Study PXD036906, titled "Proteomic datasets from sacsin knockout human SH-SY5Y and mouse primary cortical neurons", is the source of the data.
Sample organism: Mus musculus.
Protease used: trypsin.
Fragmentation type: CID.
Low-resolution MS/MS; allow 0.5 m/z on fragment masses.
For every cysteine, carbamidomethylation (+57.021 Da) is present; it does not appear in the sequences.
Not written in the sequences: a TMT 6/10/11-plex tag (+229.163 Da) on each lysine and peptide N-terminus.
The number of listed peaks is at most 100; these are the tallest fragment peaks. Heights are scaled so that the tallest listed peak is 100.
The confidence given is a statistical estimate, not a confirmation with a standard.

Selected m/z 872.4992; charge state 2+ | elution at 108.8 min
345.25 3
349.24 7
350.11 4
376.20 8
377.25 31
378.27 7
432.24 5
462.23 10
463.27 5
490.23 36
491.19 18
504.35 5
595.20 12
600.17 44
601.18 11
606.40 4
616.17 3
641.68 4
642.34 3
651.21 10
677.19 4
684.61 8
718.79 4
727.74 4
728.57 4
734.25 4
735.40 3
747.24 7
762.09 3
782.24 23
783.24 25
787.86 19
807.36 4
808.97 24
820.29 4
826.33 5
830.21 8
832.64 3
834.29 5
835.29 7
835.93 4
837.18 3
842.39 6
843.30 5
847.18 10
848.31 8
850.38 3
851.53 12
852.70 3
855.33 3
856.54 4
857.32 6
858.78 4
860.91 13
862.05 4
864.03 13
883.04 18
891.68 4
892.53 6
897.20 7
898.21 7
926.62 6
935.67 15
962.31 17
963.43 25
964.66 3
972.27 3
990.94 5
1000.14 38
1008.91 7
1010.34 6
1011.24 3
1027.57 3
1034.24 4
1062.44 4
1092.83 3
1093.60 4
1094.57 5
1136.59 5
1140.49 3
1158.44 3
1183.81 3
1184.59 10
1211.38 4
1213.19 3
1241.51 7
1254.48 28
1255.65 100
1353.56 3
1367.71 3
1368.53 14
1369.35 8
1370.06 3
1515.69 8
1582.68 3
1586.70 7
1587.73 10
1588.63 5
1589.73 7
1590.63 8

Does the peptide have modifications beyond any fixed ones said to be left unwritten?
Negative.

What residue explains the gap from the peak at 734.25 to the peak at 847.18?
The observed gap, 112.93, agrees with the residue mass of leucine or isoleucine (L/I), 113.08.

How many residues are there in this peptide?
It contains 10 residues.

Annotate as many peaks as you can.
376.20 y1 +K
504.35 y2 +Q
651.21 y3 +F
782.24 y4 +M
897.20 y5 +D
1010.34 y6 +L
1254.48 y8 +PF
1367.71 y9 +L
684.61 y9²⁺
377.25 b1 +F
490.23 b2 +L
734.25 b4 +PF
847.18 b5 +L
962.31 b6 +D
1093.60 b7 +M
1368.53 b9 +FQ
1140.49 y7-NH3
462.23 a2
378.27 b1 iso1
1011.24 y6 iso1
1369.35 b9 iso1

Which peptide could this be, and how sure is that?
#1 FLPFLDMFQK, confident

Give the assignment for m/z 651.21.
At m/z 651.21 the ion is y3, which denotes the last 3 residues (FQK), charge 1+.

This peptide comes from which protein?
VPS35 endosomal protein-sorting factor-like (Vps35l, Q8BWQ6), residues 569 to 578.

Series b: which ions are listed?
b1, b2, b4, b5, b6, b7 and b9.